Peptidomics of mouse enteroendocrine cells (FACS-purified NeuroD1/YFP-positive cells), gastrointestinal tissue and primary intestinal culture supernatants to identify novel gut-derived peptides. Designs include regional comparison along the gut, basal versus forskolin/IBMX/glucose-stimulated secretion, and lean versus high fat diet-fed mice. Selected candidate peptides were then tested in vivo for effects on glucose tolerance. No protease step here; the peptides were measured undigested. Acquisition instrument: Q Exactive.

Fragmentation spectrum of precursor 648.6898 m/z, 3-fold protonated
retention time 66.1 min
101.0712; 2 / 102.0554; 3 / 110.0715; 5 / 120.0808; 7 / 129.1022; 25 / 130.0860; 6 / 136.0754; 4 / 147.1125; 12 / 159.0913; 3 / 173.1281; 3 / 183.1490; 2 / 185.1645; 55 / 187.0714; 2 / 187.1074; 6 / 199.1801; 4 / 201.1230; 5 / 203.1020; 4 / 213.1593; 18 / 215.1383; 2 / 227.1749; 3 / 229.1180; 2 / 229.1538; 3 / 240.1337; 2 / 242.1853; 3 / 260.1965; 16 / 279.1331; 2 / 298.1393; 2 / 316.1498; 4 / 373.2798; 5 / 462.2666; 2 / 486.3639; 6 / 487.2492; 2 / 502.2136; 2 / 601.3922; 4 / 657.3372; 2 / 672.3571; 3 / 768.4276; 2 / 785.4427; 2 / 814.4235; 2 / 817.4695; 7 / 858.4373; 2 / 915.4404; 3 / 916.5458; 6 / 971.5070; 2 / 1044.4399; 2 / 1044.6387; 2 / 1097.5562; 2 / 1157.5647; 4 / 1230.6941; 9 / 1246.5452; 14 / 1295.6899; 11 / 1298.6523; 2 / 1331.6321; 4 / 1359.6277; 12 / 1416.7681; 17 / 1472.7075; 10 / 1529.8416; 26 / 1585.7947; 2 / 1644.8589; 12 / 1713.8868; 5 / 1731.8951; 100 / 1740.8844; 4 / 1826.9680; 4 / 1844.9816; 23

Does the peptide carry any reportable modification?
None to report.

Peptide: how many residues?
Length: 18 residues.

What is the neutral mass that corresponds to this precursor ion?
Taking the proton mass 1.00728 off the m/z and then multiplying by 3 gives 1943.048 Da.

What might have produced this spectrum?
VLSDLGEGEKVTDDIIIK
Reliability: 99%

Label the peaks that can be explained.
102.06 immonium E; 129.10 y1-H2O; 130.09 y1-NH3; 147.11 y1; 173.13 int. LS-CO; 185.16 a2; 187.07 int. GE; 199.18 int. II-CO; 201.12 int. LS; 213.16 b2; 227.17 int. II; 229.12 int. DL; 242.19 y2-H2O; 260.20 y2; 298.14 int. LSD-H2O; 316.15 int. LSD; 373.28 y3; 486.36 y4; 601.39 y5; 814.42 y15-NH3^2+; 817.47 y7; 1044.64 y9; 1230.69 y11; 1416.77 y13; 1529.84 y14; 1644.86 y15; 1713.89 y16-H2O; 1731.90 y16; 1826.97 y17-H2O; 1844.98 y17

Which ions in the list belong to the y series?
y1, y2, y3, y4, y5, y7, y9, y11, y13, y14, y15, y16 and y17.

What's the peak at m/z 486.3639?
At m/z 486.3639 the ion is y4, which denotes the last 4 residues (IIIK), charge 1+.